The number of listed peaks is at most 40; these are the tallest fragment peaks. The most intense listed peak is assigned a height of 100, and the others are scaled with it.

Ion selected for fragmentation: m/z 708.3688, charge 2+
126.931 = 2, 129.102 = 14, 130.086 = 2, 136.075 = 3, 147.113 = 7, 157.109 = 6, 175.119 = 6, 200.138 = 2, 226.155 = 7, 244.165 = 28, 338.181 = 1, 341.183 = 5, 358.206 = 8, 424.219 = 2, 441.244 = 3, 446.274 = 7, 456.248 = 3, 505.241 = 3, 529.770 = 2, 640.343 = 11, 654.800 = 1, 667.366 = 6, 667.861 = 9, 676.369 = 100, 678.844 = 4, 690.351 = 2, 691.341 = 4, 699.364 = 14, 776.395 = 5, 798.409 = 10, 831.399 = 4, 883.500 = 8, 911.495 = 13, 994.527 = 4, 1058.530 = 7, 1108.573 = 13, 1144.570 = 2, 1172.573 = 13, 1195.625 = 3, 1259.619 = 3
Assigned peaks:
| m/z | ion |
|---|---|
| 147.113 | y1 |
| 244.165 | y2 |
| 358.206 | y3 |
| 505.241 | y4 |
| 776.395 | y7 |
| 1259.619 | y12 |
| 640.343 | b6 |
| 798.409 | b8 |
| 911.495 | b9 |
| 456.248 | b9^2+ |
| 1058.530 | b10 |
| 529.770 | b10^2+ |
| 1172.573 | b11 |
| 129.102 | y1-18 |
| 130.086 | y1-17 |
| 226.155 | y2-18 |
| 341.183 | y3-17 |
| 441.244 | y4-64 |
| 1144.570 | y11-18 |
| 1195.625 | y12-64 |
| 994.527 | b10-64 |
| 1108.573 | b11-64 |
| 883.500 | a9 |
| 676.369 | p-64^2+ |
| 699.364 | p-18^2+ |
Suggested sequence: RPISADSAIM[Oxidation]NPK (confident)
Elemental formula: C59H102N18O20S | Calculated mass: 1414.7238 Da | Explained intensity: 83% | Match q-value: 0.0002 | Protein: Clathrin heavy chain (CLTC, A0A2B4RPA9) | Location: 64-76 | Species: Stylophora pistillata | Residues whose order the peaks leave open: P2-D6, S7-A8

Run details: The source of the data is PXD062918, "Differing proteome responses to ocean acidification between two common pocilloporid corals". The origin of the sample is Stylophora pistillata. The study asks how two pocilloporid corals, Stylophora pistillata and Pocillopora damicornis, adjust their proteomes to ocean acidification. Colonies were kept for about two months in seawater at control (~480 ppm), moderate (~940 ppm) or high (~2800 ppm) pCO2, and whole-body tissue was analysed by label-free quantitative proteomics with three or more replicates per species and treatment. Experimental condition: material: whole body tissue; treatment: seawater pCO2 ~940 ppm; time: 62 days; medium: seawater at 28 C; method: Q Exactive HF, label-free. Proteins were digested with trypsin. MS/MS fragmentation: HCD.